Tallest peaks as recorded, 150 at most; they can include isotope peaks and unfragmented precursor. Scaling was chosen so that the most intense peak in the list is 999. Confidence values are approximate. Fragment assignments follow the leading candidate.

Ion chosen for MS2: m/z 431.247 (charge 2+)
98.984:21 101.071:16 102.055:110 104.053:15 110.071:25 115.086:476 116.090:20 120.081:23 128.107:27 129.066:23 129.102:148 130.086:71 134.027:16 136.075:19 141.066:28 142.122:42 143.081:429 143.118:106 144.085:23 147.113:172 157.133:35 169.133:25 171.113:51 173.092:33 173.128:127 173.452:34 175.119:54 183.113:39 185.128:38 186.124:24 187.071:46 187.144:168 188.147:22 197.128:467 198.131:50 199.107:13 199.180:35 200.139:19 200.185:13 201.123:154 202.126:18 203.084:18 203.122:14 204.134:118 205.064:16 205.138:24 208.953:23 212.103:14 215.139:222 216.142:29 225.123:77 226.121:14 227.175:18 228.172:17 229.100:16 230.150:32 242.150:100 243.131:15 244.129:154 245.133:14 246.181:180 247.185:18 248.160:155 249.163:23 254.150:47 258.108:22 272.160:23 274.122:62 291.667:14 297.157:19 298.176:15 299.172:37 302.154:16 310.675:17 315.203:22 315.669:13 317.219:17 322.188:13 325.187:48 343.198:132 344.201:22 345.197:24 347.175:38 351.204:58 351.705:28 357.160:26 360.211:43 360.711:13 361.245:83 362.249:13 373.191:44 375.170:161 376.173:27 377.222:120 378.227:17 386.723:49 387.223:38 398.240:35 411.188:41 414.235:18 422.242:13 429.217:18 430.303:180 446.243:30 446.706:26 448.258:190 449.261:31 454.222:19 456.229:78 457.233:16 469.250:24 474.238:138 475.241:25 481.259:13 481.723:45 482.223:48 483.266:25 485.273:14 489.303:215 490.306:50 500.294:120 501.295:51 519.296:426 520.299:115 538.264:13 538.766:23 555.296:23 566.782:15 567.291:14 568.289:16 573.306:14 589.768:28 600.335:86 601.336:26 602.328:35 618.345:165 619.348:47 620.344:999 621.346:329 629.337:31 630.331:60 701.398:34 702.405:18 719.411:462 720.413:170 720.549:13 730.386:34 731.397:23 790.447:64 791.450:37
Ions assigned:
| m/z | ion |
|---|---|
| 147.113 | y1 |
| 246.181 | y2 |
| 377.222 | y3 |
| 448.258 | y4 |
| 519.296 | y5 |
| 620.344 | y6 |
| 310.675 | y6++ |
| 719.411 | y7 |
| 360.211 | y7++ |
| 790.447 | y8 |
| 143.081 | b2 |
| 242.150 | b3 |
| 343.198 | b4 |
| 414.235 | b5 |
| 485.273 | b6 |
| 129.102 | y1-H2O |
| 130.086 | y1-NH3 |
| 228.172 | y2-H2O |
| 602.328 | y6-H2O |
| 701.398 | y7-H2O |
| 351.204 | y7-H2O++ |
| 386.723 | y8-H2O++ |
| 325.187 | b4-H2O |
| 115.086 | a2 |
| 315.203 | a4 |
| 422.242 | precursor-H2O++ |
| 143.118 | int(AV-CO) |
| 171.113 | int(AV) |
| 173.092 | int(TA) |
| 173.128 | int(VT-CO) |
| 183.113 | int(VT-H2O) |
| 201.123 | int(VT) |
| 203.084 | int(AM) |
| 244.129 | int(TAA) |
| 254.150 | int(AVT-H2O) |
| 272.160 | int(AVT) |
| 274.122 | int(AAM) |
| 302.154 | int(AMV) |
| 373.191 | int(AAMV) |
| 375.170 | int(TAAM) |
| 104.053 | M immonium |
| 116.090 | a2 isotope |
| 144.085 | b2 isotope |
| 202.126 | int(VT) isotope |
| 245.133 | int(TAA) isotope |
| 247.185 | y2 isotope |
| 344.201 | b4 isotope |
| 351.705 | y7-H2O++ isotope |
| 360.711 | y7++ isotope |
| 376.173 | int(TAAM) isotope |
| 378.227 | y3 isotope |
| 387.223 | y8-H2O++ isotope |
| 449.261 | y4 isotope |
| 520.299 | y5 isotope |
| 621.346 | y6 isotope |
| 702.405 | y7-H2O isotope |
| 720.413 | y7 isotope |
| 791.450 | y8 isotope |
Likeliest peptide: AAVTAAMVK
P(correct): 0.99
Competing matches: n/a
Formula: C37H68N10O11S
Calculated monoisotopic mass: 860.4790 Da
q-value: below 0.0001
Observed mass: 860.479 Da
Stretches of unproven order: none

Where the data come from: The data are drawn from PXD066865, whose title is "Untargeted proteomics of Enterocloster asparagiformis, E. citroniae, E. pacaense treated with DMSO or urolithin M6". Sample conditions: material: cell lysate; treatment: vehicle (DMSO); time: 4 h. The sample was digested using trypsin. These spectra were measured on Orbitrap Fusion.